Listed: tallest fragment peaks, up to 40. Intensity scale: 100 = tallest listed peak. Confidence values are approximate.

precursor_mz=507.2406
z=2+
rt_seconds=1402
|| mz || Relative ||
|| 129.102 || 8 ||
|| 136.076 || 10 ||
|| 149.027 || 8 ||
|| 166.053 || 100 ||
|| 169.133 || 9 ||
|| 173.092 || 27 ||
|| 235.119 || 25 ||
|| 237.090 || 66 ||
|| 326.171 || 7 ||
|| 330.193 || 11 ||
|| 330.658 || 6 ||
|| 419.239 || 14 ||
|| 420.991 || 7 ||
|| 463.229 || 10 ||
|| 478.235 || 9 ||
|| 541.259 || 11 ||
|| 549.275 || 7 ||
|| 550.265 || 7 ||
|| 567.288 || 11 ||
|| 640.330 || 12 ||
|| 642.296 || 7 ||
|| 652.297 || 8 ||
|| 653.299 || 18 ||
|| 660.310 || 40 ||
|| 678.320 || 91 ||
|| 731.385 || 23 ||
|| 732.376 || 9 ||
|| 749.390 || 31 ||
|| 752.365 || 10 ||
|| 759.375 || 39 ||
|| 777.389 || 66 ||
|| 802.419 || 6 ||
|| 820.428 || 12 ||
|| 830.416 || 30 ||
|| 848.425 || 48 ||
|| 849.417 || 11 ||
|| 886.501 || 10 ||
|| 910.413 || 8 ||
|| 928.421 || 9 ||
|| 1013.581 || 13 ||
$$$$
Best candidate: HPIDSQVAM[+15.9949]
Est. probability: 99%
Could also be: none in contention
PTMs: oxidation on M9
Monoisotopic mass: 1012.4648 Da
Share of listed intensity explained: 75%
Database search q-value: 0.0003
Protein's organism: Homo sapiens
Observed mass: 1012.467 Da
Identified fragments: 166.053: y1 | 678.320: b6 | 237.090: y2 | 777.389: b7 | 848.425: b8 | 660.310: b6-18 | 759.375: b7-18 | 749.390: a7 | 830.416: b8-18 | 173.092: y2-64 | 235.119: b2 | 640.330: internal-PIDSQV | 820.428: a8 | 330.193: b3-18 | 541.259: internal-PIDSQ | 463.229: b4 | 550.265: b5 | 326.171: internal-PID | 330.658: b6-18^2+

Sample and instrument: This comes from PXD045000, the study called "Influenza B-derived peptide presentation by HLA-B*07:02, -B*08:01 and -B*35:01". organism=Homo sapiens. Data were acquired on peptides that had not been treated with a protease. The mass spectrometer was Q Exactive.